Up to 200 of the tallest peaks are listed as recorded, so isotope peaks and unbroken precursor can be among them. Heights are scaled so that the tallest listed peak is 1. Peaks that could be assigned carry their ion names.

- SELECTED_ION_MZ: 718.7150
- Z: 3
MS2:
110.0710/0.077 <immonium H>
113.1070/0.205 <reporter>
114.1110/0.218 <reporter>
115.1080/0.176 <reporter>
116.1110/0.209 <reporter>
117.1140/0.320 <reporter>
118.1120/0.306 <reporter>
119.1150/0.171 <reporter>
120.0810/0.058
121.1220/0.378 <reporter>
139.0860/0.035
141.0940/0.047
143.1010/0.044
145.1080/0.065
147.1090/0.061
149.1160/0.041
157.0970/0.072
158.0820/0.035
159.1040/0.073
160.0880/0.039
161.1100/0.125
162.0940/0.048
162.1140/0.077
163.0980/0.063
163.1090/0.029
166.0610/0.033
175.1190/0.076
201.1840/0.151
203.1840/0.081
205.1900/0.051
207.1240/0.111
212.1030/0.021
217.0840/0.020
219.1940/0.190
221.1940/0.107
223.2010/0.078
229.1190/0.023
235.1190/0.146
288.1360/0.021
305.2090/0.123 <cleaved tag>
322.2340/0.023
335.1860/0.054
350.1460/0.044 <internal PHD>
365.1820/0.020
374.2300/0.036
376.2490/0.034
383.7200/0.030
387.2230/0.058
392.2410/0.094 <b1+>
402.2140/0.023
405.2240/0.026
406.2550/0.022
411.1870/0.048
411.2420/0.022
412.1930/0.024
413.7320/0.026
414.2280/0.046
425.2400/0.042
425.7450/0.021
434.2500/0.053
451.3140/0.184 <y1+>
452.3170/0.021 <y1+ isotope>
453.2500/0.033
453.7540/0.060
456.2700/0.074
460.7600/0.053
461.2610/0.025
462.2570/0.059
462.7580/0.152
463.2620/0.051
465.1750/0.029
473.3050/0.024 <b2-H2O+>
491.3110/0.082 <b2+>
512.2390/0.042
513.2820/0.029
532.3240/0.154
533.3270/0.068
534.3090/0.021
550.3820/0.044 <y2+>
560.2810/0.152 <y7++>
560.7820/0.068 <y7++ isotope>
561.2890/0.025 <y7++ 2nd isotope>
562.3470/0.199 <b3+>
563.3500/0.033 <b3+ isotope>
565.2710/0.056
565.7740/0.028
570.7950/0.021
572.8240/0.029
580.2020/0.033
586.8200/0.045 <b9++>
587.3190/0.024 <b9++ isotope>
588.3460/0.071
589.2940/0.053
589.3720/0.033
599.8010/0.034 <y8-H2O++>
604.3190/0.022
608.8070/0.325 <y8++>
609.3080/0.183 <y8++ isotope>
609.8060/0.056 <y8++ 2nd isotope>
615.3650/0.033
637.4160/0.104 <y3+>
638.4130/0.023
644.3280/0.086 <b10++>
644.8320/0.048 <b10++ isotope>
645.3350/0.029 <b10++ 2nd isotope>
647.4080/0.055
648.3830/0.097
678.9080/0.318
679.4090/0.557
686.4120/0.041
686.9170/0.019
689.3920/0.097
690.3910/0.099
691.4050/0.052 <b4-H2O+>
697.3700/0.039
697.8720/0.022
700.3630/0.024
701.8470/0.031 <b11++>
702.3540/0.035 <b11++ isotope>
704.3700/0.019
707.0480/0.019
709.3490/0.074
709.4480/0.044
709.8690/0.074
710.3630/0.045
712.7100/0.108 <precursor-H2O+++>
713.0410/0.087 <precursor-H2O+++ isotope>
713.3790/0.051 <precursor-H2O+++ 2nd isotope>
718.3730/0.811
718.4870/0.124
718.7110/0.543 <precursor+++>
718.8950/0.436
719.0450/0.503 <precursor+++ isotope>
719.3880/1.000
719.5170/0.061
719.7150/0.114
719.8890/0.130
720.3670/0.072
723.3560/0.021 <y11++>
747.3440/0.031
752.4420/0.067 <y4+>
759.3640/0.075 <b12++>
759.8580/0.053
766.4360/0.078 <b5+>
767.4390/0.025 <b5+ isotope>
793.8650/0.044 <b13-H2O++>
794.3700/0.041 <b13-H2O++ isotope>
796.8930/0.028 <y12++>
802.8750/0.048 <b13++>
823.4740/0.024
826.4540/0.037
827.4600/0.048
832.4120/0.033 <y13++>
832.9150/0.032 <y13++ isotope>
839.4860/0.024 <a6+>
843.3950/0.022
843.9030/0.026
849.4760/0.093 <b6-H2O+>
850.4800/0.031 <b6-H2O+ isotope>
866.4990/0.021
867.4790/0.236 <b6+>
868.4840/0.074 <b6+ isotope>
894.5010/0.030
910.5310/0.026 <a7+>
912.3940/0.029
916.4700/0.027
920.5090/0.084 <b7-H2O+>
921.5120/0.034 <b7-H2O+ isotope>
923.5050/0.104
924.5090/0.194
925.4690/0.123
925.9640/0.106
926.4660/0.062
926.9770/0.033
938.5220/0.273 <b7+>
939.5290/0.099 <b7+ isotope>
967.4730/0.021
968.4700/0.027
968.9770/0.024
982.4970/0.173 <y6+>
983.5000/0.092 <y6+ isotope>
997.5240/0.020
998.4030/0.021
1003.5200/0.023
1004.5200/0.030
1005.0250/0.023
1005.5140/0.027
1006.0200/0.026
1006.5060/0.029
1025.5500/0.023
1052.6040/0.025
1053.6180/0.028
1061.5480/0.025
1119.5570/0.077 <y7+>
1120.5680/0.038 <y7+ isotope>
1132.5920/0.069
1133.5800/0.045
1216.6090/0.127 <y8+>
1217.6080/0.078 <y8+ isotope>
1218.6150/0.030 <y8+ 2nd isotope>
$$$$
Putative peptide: (itraq8)-SVAFGTAPHDDDSVK(itraq8)
Confidence: confident
Modifications: an iTRAQ 8-plex tag on the N-terminus and an iTRAQ 8-plex tag on K15
Chemical formula: C80[13C]14H148N24[15N]2O31
Monoisotopic mass: 2153.1214 Da
Precursor mass error: +0.8 ppm
Intensity explained: 44%
Bonds covered: 14 of 14
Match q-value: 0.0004
Protein: Uncharacterized protein (PTTT1_LOCUS40116, A0A8J9X6Z6)
Protein positions: 196-210
Taxon: Phaeodactylum tricornutum
Observed mass: 2153.123 Da
Residues the ladder does not order: none

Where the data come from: Sample organism: Phaeodactylum tricornutum. Recorded for this sample: material: cells. Protein digestion was performed with trypsin. Acquisition instrument: LTQ Orbitrap Velos.